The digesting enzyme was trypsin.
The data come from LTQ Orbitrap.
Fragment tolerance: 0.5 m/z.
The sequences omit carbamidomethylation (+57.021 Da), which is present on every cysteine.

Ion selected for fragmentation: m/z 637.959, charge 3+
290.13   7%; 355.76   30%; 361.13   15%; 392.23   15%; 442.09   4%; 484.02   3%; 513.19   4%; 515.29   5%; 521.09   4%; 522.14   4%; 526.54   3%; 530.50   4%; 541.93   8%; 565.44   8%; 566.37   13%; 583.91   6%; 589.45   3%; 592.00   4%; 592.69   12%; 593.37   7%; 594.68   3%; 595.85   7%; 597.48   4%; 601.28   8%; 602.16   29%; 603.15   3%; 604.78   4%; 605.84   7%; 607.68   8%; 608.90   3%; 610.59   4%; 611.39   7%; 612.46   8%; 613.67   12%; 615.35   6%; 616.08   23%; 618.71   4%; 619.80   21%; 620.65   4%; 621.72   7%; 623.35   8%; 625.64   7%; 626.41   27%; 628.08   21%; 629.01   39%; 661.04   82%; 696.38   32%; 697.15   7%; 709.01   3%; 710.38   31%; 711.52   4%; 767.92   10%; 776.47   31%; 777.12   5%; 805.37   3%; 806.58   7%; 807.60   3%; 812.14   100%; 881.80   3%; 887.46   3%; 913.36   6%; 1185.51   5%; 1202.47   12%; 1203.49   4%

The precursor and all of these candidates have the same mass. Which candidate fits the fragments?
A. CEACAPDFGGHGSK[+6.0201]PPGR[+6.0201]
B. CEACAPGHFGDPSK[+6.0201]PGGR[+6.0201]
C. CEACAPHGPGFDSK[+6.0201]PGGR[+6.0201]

It is B, CEACAPGHFGDPSK[+6.0201]PGGR[+6.0201].

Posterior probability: 99%
Peak labels: 290.13 b2, 355.76 y7²⁺, 361.13 b3, 392.23 y4, 515.29 y10²⁺, 521.09 b4, 583.91 y11²⁺, 592.69 b11-H2O²⁺, 602.16 b11²⁺, 612.46 y12²⁺, 661.04 y13²⁺, 696.38 y14²⁺, 710.38 y7, 711.52 y7 isotope, 776.47 y15²⁺, 812.14 y16²⁺, 1202.47 b11, 1203.49 b11 isotope